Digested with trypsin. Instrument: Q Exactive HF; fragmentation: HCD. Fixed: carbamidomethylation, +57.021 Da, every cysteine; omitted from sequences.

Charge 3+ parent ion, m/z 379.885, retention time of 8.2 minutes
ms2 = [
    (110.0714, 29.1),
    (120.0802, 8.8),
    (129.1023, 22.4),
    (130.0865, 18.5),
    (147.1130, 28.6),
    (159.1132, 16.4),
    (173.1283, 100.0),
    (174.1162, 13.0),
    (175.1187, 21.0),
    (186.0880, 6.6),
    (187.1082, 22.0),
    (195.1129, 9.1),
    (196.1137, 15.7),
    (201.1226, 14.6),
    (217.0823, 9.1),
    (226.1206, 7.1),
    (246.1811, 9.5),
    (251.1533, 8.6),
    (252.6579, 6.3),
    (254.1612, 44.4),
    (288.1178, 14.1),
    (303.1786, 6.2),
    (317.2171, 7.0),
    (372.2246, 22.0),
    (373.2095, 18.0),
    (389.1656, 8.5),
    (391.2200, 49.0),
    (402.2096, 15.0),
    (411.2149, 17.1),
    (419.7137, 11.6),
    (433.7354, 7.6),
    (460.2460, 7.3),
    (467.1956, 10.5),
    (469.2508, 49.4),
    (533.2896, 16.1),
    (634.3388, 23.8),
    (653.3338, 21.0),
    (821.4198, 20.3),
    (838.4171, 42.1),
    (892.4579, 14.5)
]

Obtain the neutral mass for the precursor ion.
From (m/z − 1.00728) × 3 we get 1136.633 Da.

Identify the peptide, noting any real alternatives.
RPHLTSEAVK
Est. probability: 0.99

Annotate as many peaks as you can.
H immonium at 110.0714, y1-H2O at 129.1023, y1-NH3 at 130.0865, y1 at 147.1130, y3²⁺ at 159.1132, b3-H2O²⁺ at 187.1082, b3²⁺ at 196.1137, internal SE at 217.0823, y2 at 246.1811, b4²⁺ at 252.6579, b2 at 254.1612, internal SEA at 288.1178, b5²⁺ at 303.1786, y3 at 317.2171, b3-H2O at 373.2095, internal TSEA at 389.1656, b3 at 391.2200, b7-H2O²⁺ at 402.2096, b7²⁺ at 411.2149, y8-H2O²⁺ at 433.7354, y5 at 533.2896, y6 at 634.3388, b7 at 821.4198, b8 at 892.4579

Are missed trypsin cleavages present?
The peptide contains none.

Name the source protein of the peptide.
EPS8 like 1 (EPS8L1, A0ABI0P7P4), residues 433 to 442.

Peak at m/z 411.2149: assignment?
m/z 411.2149 represents b7²⁺, namely the first 7 residues (RPHLTSE), charge 2+.